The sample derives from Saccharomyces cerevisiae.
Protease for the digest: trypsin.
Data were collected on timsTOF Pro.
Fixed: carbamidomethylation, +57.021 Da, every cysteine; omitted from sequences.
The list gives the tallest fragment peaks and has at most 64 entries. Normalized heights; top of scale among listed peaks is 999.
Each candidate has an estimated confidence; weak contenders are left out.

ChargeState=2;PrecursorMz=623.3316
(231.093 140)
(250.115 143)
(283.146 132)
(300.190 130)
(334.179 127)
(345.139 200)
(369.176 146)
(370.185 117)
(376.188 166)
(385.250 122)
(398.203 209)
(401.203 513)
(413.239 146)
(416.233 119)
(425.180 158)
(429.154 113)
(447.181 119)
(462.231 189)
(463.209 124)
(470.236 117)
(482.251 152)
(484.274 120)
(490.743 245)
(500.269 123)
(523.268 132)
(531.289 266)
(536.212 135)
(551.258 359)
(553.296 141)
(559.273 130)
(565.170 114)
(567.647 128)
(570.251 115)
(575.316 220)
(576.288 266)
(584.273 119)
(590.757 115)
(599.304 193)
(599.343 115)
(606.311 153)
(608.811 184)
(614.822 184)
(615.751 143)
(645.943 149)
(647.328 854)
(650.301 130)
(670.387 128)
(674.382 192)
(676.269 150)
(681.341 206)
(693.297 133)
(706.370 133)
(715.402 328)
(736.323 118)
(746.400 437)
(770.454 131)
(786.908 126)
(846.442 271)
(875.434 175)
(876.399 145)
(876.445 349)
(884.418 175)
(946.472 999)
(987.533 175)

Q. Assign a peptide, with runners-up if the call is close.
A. VSIAEVAICGAR [99%]

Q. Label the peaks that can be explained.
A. y4 463.209 | y5 576.288 | y6 647.328 | y7 746.400 | y8 875.434 | y9 946.472 | b3 300.190 | b5 500.269 | b6 599.343 | b7 670.387 | y5-NH3 559.273 | parent-NH3^2 614.822 | internal SIAE 401.203 | internal IAEV 413.239

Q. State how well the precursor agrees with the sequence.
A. The error is -4.9 ppm, given a calculated m/z of 623.3346.

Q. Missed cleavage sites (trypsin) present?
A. Zero.